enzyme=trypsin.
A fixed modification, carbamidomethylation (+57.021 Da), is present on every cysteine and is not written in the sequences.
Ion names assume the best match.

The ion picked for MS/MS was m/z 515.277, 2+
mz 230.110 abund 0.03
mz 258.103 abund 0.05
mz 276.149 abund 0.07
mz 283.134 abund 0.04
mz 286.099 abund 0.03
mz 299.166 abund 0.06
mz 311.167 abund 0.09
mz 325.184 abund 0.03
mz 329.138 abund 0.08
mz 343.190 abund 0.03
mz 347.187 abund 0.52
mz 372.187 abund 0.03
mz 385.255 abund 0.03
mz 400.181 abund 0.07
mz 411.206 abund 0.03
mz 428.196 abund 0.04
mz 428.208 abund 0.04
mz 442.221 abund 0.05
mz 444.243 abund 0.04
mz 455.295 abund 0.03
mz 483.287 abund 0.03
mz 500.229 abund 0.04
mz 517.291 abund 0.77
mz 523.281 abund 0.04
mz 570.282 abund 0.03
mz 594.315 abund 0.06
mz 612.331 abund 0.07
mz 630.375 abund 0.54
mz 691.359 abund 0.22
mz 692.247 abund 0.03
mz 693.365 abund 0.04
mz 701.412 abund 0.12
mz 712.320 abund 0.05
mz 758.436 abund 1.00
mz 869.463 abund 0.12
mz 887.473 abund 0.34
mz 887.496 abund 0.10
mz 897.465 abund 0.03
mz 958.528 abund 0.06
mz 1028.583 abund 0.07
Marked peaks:
mz,ion
276.149,y2 +EK
347.187,y3 +A
517.291,y5 +GI
630.375,y6 +I
701.412,y7 +A
758.436,y8 +G
887.473,y9 +E
444.243,y9++
958.528,y10 +A
329.138,b4
400.181,b5 +A
570.282,b7 +IG
869.463,y9-H2O
372.187,a5
299.166,int GAIG
Best match: AAEGAIGIAEK
Estimated confidence: secure, 99%
Modifications: none
Matched intensity: 75%
Order not fixed by the main ion series: E10-K11